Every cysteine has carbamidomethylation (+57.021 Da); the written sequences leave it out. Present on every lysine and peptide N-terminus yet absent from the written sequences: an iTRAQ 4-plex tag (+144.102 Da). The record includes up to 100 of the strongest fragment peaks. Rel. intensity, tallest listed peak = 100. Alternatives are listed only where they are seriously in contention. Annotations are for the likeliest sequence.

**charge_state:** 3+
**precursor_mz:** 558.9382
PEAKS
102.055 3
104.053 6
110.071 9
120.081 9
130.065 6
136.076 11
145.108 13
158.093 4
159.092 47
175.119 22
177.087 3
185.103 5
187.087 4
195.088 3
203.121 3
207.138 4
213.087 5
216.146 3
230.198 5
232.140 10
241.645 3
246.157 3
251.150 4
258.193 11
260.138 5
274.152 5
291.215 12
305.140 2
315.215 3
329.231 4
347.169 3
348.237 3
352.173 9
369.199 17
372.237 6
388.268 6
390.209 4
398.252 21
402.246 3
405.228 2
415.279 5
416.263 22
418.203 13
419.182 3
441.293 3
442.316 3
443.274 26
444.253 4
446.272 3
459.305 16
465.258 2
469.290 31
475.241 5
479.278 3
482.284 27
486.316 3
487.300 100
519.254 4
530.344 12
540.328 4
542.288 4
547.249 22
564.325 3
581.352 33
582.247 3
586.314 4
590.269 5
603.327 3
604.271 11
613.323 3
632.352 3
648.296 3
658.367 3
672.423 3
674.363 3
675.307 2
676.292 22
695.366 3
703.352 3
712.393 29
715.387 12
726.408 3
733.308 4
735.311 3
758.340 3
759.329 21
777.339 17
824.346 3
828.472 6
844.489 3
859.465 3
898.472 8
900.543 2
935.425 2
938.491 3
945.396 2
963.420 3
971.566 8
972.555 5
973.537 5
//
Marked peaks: 175.119 y1 +R | 232.140 y2 +G | 369.199 y3 +H | 185.103 y3^2 | 482.284 y4 +I | 241.645 y4^2 | 581.352 y5 +V | 712.393 y6 +M | 898.472 y7 +W | 260.138 b1 +N(+0.98) | 347.169 b2 +S | 418.203 b3 +A | 547.249 b4 +E | 676.292 b5 +E | 777.339 b6 +T | 963.420 b7 +W | 158.093 y1-NH3 | 352.173 y3-NH3 | 465.258 y4-NH3 | 564.325 y5-NH3 | 695.366 y6-NH3 | 759.329 b6-H2O | 390.209 a3 | 519.254 a4 | 648.296 a5 | 935.425 a7 | 195.088 int. HG | 251.150 int. IH | 102.055 imm. E | 104.053 imm. M | 110.071 imm. H | 159.092 imm. W | 145.108 intact tag
Leading candidate: N(+0.98)SAEETWMVIHGR
Assignment confidence: 0.99
PTMs: deamidation on N1
Theoretical neutral mass: 1673.7953 Da
Precursor mass error: -1.5 ppm
Explained intensity: 44%
Protein: Cytochrome b5 type B (Cyb5b, Q9CQX2)
Species: Mus musculus
Stretches of unproven order: none

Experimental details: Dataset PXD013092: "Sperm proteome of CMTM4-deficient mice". The analysed material came from Mus musculus. Pooled sperm proteins reduced with DTT, alkylated with iodoacetamide, trypsin digested overnight, iTRAQ labelled; analysed on a Q Exactive. Experimental condition: material: sperm; itraq mix: Cmtm4 knockout and wild type. Protease for the digest: trypsin. The experiment used Q Exactive as its mass spectrometer.